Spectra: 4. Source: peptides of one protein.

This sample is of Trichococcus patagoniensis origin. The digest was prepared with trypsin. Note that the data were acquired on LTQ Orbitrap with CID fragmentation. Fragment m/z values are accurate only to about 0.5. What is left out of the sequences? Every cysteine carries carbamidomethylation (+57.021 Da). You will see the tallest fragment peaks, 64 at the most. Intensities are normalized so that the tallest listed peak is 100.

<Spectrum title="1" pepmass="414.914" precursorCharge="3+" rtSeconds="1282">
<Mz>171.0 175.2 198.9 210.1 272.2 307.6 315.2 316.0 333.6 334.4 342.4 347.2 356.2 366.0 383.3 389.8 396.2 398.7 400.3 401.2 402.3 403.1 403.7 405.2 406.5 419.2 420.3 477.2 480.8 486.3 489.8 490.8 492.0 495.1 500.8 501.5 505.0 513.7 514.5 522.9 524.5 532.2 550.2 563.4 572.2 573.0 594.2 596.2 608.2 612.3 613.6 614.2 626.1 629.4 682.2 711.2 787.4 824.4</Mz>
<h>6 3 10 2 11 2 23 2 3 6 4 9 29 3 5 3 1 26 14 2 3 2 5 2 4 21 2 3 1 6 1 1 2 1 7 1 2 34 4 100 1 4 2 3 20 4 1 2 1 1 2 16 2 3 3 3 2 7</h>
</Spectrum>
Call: VVEKGTPIFPR - secure
Labelled peaks: 171.0 [a2], 175.2 [y1], 198.9 [b2], 210.1 [y3++], 272.2 [y2], 307.6 [b6++], 315.2 [y5++], 347.2 [b7-H2O++], 356.2 [b7++], 402.3 [y3-NH3], 419.2 [y3], 420.3 [y3 iso1], 486.3 [b9++], 513.7 [y9-H2O++], 522.9 [y9++], 532.2 [y4], 572.2 [y10++], 614.2 [b6], 629.4 [y5], 711.2 [b7], 787.4 [y7], 824.4 [b8]

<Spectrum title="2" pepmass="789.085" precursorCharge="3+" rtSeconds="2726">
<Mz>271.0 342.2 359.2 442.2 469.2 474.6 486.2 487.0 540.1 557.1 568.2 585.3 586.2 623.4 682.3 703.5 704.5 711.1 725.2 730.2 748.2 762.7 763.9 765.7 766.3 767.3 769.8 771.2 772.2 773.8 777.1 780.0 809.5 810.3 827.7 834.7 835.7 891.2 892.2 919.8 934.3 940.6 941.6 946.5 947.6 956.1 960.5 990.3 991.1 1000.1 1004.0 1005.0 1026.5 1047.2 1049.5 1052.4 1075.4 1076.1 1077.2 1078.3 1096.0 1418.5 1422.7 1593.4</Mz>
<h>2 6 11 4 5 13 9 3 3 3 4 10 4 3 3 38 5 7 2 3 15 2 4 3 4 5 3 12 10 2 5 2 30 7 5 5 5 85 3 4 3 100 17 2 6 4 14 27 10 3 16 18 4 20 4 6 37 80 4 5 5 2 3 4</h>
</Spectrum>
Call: SKGNVVYPDMLVDRFGLDALR - secure
Labelled peaks: 342.2 [y3-NH3], 359.2 [y3], 486.2 [b5], 487.0 [b5 iso1], 568.2 [b6-NH3], 585.3 [b6], 586.2 [b6 iso1], 703.5 [y12++], 748.2 [b7], 809.5 [y14++], 891.2 [y15++], 940.6 [y16++], 946.5 [b17++], 947.6 [y8], 960.5 [b9], 990.3 [y17++], 1004.0 [b18++], 1047.2 [y18++], 1075.4 [y19++], 1096.0 [b20++]

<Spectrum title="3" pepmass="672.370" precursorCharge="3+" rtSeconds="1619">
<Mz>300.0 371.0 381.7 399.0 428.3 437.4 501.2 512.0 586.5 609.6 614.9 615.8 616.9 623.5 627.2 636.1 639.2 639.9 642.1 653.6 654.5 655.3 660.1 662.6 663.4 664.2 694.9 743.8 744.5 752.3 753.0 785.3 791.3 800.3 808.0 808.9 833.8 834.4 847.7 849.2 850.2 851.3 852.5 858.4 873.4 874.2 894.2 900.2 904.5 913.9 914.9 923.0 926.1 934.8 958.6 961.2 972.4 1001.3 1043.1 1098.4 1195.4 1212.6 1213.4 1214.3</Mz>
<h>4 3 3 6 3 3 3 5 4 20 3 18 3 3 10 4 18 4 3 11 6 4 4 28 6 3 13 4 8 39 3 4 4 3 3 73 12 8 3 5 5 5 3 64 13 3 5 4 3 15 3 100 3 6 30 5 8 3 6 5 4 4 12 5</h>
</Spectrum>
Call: VAEVIDCQKVEGADKLLK - secure
Labelled peaks: 300.0 [b3], 501.2 [y4], 512.0 [b5], 609.6 [y16-H2O+++], 614.9 [y11++], 615.8 [y16+++], 627.2 [b6], 639.2 [y17+++], 694.9 [y12++], 752.3 [y13++], 808.9 [y14++], 858.4 [y15++], 873.4 [y8], 874.2 [y8 iso1], 913.9 [y16-H2O++], 923.0 [y16++], 958.6 [y17++], 972.4 [y9]

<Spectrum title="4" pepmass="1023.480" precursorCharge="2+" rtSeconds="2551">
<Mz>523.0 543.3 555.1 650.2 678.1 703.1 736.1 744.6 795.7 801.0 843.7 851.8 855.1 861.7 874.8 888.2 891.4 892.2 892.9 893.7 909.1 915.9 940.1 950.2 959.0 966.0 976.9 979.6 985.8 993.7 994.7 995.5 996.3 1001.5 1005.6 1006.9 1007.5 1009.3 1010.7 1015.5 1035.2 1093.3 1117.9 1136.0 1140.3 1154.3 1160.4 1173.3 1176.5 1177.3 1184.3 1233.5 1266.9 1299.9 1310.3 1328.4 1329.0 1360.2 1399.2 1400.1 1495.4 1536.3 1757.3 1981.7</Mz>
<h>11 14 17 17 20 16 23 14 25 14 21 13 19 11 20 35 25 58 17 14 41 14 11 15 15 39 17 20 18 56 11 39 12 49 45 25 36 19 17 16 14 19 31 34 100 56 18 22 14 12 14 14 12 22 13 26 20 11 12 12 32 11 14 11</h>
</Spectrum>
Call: EVTFGSDGIFTPEDYVNR - secure
Labelled peaks: 736.1 [b7], 888.2 [b9-H2O], 892.2 [y7], 909.1 [y16++], 959.0 [y17++], 1035.2 [b10-H2O], 1140.3 [y9], 1154.3 [b11], 1233.5 [b12-H2O], 1310.3 [y11], 1495.4 [b14]

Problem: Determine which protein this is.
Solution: Methionine--tRNA ligase (metG, A0A2T5IPC9).

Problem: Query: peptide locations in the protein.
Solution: SKGNVVYPDMLVDRFGLDALR (314-334), EVTFGSDGIFTPEDYVNR (340-357), VVEKGTPIFPR (512-522), VAEVIDCQKVEGADKLLK (578-595).

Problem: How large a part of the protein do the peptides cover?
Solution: A total of 68 of 672 residues (10%).